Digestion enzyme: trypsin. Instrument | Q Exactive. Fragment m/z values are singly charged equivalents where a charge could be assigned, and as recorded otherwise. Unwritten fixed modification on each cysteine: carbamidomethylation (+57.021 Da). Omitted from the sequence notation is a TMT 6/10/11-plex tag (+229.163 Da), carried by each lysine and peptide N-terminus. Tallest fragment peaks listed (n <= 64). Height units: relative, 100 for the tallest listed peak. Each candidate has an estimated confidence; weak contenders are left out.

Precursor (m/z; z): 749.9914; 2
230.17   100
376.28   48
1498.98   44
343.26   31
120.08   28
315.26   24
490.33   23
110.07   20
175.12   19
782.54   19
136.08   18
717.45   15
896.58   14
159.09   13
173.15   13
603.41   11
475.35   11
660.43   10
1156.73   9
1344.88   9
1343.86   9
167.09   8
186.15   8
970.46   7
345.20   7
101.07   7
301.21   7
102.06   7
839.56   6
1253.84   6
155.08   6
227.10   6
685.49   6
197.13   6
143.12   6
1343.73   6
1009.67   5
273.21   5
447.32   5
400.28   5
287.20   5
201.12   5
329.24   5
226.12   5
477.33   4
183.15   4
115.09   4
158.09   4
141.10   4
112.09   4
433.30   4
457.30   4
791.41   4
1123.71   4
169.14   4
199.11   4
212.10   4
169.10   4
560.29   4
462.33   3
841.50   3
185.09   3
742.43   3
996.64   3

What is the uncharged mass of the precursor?
Multiplying (m/z − 1.00728) by 2 gives a neutral mass of 1497.968 Da.

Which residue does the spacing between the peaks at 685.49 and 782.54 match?
Spacing 97.05 -> proline (P), residue mass 97.05.

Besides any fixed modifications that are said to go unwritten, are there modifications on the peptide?
None to report.

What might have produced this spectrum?
IFLGGPPLVK
Match confidence: very strong

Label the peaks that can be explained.
120.08 -> imm(F), 212.10 -> GGP internal, 230.17 -> tag ion, 315.26 -> a1, 343.26 -> b1, 376.28 -> y1, 462.33 -> a2, 475.35 -> y2, 490.33 -> b2, 603.41 -> b3, 660.43 -> b4, 685.49 -> y4, 717.45 -> b5, 782.54 -> y5, 839.56 -> y6, 896.58 -> y7, 1009.67 -> y8, 1123.71 -> b9, 1156.73 -> y9, 1498.98 -> parent

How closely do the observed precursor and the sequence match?
That is an error of -0.4 ppm, since the calculated m/z is 749.9917.

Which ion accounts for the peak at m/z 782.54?
The signal at m/z 782.54 corresponds to y5, namely the last 5 residues (PPLVK), charge 1+.